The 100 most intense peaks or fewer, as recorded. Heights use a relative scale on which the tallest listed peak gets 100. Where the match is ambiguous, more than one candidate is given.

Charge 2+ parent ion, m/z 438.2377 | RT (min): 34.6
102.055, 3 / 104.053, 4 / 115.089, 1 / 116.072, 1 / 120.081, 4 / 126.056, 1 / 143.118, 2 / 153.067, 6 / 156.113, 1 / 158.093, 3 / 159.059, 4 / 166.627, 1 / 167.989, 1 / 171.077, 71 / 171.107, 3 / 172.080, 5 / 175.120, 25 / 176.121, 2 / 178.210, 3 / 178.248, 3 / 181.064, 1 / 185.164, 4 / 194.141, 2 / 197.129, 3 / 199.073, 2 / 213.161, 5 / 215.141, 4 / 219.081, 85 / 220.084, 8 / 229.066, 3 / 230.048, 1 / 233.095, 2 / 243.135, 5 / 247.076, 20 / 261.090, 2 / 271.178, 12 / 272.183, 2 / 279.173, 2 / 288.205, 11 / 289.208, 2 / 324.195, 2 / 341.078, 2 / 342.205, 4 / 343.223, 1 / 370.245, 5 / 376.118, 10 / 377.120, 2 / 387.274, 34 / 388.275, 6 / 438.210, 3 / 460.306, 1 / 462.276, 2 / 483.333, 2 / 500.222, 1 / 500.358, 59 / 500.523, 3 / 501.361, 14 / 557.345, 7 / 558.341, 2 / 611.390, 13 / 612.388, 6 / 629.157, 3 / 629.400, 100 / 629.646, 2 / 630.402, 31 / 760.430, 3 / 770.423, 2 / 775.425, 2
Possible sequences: {"DMEIVLR": "near certain"}
Modifications: none; Precursor error: +3.0 ppm; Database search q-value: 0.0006; Observed mass: 874.461 Da
Annotation: 629.400 y5, 219.081 a2, 500.358 y4, 387.274 y3, 630.402 y5 M+1, 175.120 y1, 247.076 b2, 501.361 y4 M+1, 611.390 y5-H2O, 271.178 y2-NH3, 288.205 y2, 376.118 b3, 220.084 a2 M+1, 388.275 y3 M+1, 612.388 y5-H2O M+1, 243.135 internal-EI, 213.161 internal-IV, 370.245 y3-NH3, 104.053 M immonium, 215.141 internal-EI-CO, 342.205 internal-EIV, 185.164 internal-IV-CO, 158.093 y1-NH3, 229.066 b2-H2O, 102.055 E immonium, 233.095 internal-ME-CO, 324.195 internal-EIV-H2O, 272.183 y2-NH3 M+1, 483.333 y4-NH3, 261.090 internal-ME, 377.120 b3 M+1, 289.208 y2 M+1, 176.121 y1 M+1

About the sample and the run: The sample was prepared from Pyropia haitanensis. Sample conditions: material: thalli; treatment: hydrated (control). For digestion, trypsin was used. Instrument: Orbitrap Fusion Lumos (fragmentation by HCD).